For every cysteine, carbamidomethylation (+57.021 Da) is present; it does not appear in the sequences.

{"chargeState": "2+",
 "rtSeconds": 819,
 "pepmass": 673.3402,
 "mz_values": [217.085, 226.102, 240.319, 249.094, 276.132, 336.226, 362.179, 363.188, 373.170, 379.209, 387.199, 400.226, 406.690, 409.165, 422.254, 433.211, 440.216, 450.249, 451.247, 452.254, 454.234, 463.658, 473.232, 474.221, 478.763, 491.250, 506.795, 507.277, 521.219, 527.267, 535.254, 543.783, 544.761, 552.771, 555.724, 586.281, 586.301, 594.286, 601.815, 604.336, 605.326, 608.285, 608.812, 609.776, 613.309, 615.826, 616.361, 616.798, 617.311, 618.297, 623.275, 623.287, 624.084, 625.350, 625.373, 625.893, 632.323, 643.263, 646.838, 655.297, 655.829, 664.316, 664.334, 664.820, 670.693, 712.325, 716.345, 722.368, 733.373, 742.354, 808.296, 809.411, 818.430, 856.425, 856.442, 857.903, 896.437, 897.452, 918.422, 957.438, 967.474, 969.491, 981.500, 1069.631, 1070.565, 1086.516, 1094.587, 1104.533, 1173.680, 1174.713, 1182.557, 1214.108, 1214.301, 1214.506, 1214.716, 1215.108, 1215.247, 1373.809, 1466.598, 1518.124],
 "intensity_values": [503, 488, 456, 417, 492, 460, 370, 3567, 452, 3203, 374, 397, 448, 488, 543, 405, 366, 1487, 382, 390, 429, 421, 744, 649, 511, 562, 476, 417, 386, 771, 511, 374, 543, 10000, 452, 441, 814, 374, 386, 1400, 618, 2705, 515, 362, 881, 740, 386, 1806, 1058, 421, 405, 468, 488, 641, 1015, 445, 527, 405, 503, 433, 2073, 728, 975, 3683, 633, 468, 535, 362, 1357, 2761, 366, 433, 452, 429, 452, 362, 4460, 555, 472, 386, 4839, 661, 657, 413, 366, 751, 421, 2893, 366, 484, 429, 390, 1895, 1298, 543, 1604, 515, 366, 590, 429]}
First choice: LQHAYEIQSEK
Confidence: secure
Mods: none
Formula: C59H92N16O20
Error: -1.1 ppm
Intensity explained: 50%
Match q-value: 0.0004
Precursor neutral mass: 1344.666 Da
Explained peaks: 363.188 (y3), 491.250 (y4), 604.336 (y5), 733.373 (y6), 896.437 (y7), 967.474 (y8), 1104.533 (y9), 552.771 (y9++), 616.798 (y10++), 379.209 (b3), 450.249 (b4), 613.309 (b5), 742.354 (b6), 473.232 (y4-H2O), 474.221 (y4-NH3), 716.345 (y6-NH3), 1086.516 (y9-H2O), 608.285 (y10-NH3++), 362.179 (b3-NH3), 422.254 (a4), 664.334 (p-H2O++)

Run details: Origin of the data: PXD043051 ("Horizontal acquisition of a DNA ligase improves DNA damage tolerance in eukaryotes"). Derived from Adineta vaga. Conditions of this sample: material: whole animal soluble protein extract. The digesting enzyme was trypsin. Mass spectrometer: timsTOF Pro.